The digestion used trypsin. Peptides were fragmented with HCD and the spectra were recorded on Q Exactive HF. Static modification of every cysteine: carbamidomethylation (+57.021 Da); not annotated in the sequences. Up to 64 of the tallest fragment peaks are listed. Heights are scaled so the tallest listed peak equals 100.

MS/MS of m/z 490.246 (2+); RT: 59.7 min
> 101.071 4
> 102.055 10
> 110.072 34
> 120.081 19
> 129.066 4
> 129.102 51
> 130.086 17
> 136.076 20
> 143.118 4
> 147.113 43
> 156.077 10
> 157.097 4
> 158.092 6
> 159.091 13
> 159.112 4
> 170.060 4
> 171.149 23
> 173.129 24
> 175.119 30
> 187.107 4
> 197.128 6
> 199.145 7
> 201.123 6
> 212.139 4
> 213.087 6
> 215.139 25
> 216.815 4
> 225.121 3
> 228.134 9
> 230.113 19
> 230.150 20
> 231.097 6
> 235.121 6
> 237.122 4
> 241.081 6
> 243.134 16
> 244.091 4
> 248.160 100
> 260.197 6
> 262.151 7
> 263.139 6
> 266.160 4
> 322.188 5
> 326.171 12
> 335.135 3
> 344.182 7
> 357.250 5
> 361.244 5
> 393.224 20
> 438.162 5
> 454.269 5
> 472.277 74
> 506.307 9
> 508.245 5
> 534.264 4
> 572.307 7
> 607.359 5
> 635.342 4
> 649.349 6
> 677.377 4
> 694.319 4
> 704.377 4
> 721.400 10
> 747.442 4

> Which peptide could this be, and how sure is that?
EENTIAFR 0.99

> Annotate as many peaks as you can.
y1 (175.119); y3 (393.224); F immonium (120.081); a1 (102.055); y6 (721.400); y4 (506.307); y1-NH3 (158.092); a2 (231.097); b2-H2O (241.081); y2 (322.188); y5 (607.359); y6-NH3 (704.377)

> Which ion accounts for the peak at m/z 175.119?
m/z 175.119 is assigned as y1, that is, the last residue (R), charge 1+.